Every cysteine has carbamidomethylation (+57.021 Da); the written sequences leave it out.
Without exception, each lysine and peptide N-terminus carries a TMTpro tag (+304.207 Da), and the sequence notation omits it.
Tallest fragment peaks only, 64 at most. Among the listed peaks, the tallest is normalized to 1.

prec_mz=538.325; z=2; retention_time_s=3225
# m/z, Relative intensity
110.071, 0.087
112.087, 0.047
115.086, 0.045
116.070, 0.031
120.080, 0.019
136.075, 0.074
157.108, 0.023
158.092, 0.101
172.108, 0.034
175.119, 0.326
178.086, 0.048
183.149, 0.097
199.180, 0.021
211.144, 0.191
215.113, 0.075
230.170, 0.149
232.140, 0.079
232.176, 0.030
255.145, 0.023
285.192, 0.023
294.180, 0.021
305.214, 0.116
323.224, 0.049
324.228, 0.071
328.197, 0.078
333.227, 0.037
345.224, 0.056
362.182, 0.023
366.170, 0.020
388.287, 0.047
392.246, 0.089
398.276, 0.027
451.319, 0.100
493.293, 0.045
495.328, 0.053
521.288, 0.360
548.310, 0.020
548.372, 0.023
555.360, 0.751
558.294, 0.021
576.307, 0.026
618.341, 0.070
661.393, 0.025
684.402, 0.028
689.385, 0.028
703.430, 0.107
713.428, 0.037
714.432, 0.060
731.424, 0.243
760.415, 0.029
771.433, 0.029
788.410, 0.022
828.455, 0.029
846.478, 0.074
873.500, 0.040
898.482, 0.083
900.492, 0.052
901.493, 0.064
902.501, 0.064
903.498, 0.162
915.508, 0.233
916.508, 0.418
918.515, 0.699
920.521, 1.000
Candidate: SEPLIGR, 99%
PTMs: only the fixed ones | Chemical formula: C41[13C]7H83N11[15N]2O14 | Monoisotopic mass: 1074.6358 Da | Bonds covered: 6 of 6 | Protein: Fibronectin (Fn1, P11276) | Species: Mus musculus
Ions assigned:
| m/z | ion |
|---|---|
| 112.087 | imm. R-NH3 |
| 157.108 | y1-H2O |
| 158.092 | y1-NH3 |
| 175.119 | y1 |
| 215.113 | y2-NH3 |
| 232.140 | y2 |
| 305.214 | intact tag |
| 324.228 | internal PLI |
| 328.197 | y3-NH3 |
| 345.224 | y3 |
| 392.246 | b1 |
| 493.293 | a2 |
| 521.288 | b2 |
| 555.360 | y5 |
| 618.341 | b3 |
| 684.402 | y6 |
| 703.430 | a4 |
| 731.424 | b4 |

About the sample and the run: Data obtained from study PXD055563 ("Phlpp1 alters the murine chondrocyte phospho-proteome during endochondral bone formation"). Source organism: Mus musculus. The protease used was trypsin. These spectra were measured on Orbitrap Fusion Lumos.